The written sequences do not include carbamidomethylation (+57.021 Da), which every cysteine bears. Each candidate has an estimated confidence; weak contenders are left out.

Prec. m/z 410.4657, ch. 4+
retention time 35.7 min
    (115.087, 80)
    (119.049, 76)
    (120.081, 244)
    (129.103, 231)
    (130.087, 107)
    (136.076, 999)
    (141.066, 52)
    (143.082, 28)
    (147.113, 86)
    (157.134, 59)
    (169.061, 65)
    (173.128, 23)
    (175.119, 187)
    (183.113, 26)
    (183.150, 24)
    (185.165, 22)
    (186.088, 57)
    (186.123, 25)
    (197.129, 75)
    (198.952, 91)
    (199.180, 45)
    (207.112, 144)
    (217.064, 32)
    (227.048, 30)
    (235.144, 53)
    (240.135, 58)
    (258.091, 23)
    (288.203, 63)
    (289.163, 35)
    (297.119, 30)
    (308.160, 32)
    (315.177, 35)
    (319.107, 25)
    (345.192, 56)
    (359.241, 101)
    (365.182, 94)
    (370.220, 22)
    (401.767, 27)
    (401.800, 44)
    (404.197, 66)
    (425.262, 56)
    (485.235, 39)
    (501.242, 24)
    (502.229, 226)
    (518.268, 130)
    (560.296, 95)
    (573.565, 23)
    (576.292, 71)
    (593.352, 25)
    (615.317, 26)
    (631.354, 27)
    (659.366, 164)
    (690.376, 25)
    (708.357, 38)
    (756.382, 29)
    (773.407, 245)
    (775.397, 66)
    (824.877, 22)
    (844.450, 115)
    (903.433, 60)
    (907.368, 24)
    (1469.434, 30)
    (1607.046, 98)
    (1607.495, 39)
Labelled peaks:
136.076  imm. Y
773.407  y6
120.081  imm. F
129.103  y1-H2O
502.229  b4-NH3
659.366  y5
844.450  y7
130.087  y1-NH3
560.296  y4
147.113  y1
404.197  y3
240.135  b2-H2O
186.088  int AN
308.160  b5-NH3++
756.382  y6-NH3
615.317  b5-NH3
501.242  b4-H2O
258.091  int PC
370.220  int NVR
Top hit: KEFNLYANVRPCK
Certainty: near certain, 99%
Also possible: n/a
Modifications: only the fixed ones | Chemical formula: C73H115N21O20S | Calculated mass: 1637.8348 Da | Error: -0.7 ppm | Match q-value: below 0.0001 | Neutral mass: 1637.834 Da | Order not fixed by the main ion series: K1-Y6, P11-C12

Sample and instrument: Source species: Schistosoma mansoni. Conditions of this sample: material: esophageal fragment; time: adult, 45 days after mouse infection. The enzyme used for digestion was trypsin.